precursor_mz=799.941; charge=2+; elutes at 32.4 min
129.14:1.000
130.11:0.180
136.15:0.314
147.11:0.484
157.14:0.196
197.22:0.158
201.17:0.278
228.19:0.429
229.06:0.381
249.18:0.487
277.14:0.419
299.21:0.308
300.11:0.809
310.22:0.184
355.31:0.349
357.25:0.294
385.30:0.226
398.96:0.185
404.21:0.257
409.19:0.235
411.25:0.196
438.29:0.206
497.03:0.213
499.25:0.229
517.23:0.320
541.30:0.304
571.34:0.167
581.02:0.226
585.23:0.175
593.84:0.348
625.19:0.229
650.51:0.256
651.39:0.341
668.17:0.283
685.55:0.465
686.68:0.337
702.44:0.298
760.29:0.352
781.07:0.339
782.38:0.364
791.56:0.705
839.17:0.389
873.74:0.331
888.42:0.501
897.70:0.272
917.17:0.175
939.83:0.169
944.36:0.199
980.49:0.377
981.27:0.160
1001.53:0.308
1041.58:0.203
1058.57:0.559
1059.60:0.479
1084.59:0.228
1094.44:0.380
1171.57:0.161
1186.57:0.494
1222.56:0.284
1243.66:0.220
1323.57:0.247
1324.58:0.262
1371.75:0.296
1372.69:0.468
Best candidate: KVEAINALGEGELQK
P(correct): 98%
Monoisotopic mass: 1597.8675 Da
Backbone bonds with an ion: 10 of 14
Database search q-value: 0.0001
Measured neutral mass: 1597.867 Da
Order taken from the database: K1-V2, G9-G11, E12-L13
Annotation: 129.14 y1-H2O; 147.11 y1; 228.19 b2; 357.25 b3; 411.25 b4-NH3; 499.25 y4-H2O; 517.23 y4; 541.30 b5; 760.29 y7; 873.74 y8; 944.36 y9; 1041.58 y10-NH3; 1058.57 y10; 1171.57 y11; 1324.58 b13; 1371.75 y13

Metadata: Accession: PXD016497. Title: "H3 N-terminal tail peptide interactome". Taxon: Xenopus laevis. Sample conditions: material: egg extract; extract: biotinylated H3.3 N-terminal tail peptide pull-down, streptavidin beads. Proteins were cut into peptides with trypsin. MS instrument: Orbitrap Fusion | fragmentation: HCD. Fragments were measured at unit resolution, so match them within 0.5 m/z.